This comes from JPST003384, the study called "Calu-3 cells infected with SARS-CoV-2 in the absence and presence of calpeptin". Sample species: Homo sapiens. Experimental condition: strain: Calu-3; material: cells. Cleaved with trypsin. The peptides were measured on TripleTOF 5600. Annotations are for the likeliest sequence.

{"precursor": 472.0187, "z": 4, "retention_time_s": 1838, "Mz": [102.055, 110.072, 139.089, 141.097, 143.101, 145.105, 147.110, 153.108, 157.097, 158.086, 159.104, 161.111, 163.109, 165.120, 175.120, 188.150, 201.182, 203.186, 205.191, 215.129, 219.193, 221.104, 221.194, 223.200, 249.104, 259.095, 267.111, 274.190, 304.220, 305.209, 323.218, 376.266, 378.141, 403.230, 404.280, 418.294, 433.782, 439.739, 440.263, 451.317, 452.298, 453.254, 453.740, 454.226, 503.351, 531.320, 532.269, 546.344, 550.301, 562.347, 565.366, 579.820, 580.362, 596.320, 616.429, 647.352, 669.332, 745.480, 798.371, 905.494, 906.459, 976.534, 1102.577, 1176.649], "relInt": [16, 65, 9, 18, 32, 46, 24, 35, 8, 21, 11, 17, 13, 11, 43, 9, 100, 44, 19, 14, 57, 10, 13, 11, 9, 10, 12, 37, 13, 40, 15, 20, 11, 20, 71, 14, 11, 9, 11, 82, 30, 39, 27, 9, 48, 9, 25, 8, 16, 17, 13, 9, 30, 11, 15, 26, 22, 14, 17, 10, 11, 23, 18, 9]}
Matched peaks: 451.317 (y1), 580.362 (y2), 418.294 (b1), 905.494 (b5), 453.254 (b5(2+)), 976.534 (b6), 1176.649 (b8), 562.347 (y2-H2O), 579.820 (b8-H2O(2+)), 102.055 (imm E), 305.209 (intact tag)
Assignment: [iTRAQ8plex]-IDRTDAISEEK[iTRAQ8plex]
Confidence: 99%
Close rivals: none
Mods: an iTRAQ 8-plex tag on the N-terminus and an iTRAQ 8-plex tag on K11 | Calculated monoisotopic mass: 1884.0414 Da | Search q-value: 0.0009 | Organism: Homo sapiens | Neutral mass: 1884.046 Da | Stretches of unproven order: D2-D5, I7-S8